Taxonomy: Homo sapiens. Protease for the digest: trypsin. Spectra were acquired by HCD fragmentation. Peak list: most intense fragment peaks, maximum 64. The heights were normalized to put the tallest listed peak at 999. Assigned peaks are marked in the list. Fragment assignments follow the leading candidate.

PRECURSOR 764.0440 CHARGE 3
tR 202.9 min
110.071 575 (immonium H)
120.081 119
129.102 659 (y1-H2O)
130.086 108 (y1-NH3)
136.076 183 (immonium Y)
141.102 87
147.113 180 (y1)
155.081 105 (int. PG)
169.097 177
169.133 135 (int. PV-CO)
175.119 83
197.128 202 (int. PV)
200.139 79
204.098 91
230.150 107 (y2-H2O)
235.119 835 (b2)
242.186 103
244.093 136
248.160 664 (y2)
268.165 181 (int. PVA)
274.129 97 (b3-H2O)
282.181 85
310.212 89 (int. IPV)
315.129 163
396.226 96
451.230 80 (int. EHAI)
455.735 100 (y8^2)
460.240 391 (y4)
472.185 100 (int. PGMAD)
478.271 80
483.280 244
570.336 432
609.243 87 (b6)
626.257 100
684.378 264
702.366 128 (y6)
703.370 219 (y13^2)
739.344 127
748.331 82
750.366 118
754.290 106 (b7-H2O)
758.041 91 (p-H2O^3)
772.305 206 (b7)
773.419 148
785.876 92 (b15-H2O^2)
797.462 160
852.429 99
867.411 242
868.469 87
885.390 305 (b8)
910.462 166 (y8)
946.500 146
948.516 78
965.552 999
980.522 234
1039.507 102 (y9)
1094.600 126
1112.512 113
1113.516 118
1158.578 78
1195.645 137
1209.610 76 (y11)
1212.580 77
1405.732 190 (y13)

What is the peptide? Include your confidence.
HPGMADYIPVAVEHAIEPDTK
Assignment confidence: 0.99
Likely also present: LKPC[Carbamidomethyl]DGPVLITEPALNPLANR (3+, m/z 763.42): y1 175.119, b2 242.186, y5 570.336, y6 684.378, y7 797.462, y9 965.552, b9 980.522, y10 1094.600, y11 1195.645